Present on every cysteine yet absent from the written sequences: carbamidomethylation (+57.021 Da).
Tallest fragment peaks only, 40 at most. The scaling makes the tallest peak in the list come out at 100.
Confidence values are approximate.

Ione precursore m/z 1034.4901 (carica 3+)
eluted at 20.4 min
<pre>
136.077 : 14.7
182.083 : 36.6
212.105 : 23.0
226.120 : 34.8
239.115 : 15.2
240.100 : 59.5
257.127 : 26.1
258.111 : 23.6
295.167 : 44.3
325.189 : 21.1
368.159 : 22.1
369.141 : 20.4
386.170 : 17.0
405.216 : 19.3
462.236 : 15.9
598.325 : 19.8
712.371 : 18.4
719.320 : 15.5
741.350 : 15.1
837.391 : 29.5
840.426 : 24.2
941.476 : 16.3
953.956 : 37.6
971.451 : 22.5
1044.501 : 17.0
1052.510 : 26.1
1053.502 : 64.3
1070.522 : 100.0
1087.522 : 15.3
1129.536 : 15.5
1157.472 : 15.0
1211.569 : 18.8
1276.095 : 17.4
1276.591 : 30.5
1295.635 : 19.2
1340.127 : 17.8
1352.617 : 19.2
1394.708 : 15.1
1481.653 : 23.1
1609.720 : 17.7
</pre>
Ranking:
  VPNSSLNQTEPQVSSSHNPTSTEEQQLY [fairly high]
Calculated mass: 3100.4221 Da | Error: +8.5 ppm | Matched intensity: 78% | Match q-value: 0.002 | Measured neutral mass: 3100.448 Da
What each peak is: Y immonium 136.077, y1 182.083, internal PN 212.105, internal PQ 226.120, internal EQ-H2O 240.100, internal QQ 257.127, internal EQ 258.111, y2 295.167, internal PQV 325.189, internal EQQ-H2O 368.159, internal EQQ 386.170, y3-H2O 405.216, b6 598.325, b7 712.371, b8 840.426, b9 941.476, b18++ 953.956, b20-NH3++ 1044.501, b10-H2O 1052.510, b10-NH3 1053.502, b10 1070.522, b21-H2O++ 1087.522, b23++ 1211.569, b24++ 1276.095, b24++ M+1 1276.591, b12 1295.635, b25++ 1340.127, b13 1394.708

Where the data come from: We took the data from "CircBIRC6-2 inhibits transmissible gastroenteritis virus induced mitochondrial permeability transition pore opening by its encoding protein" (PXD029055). The sample derives from Sus scrofa domesticus. The sample: strain: IPEC-J2; material: cells; genotype: overexpression of Flag-BIRC6-236aa; treatment: TGEV infection; dose: 1 MOI; time: 12 h after infection. Protease for the digest: trypsin. Spectra were recorded on Orbitrap Fusion Lumos using HCD fragmentation.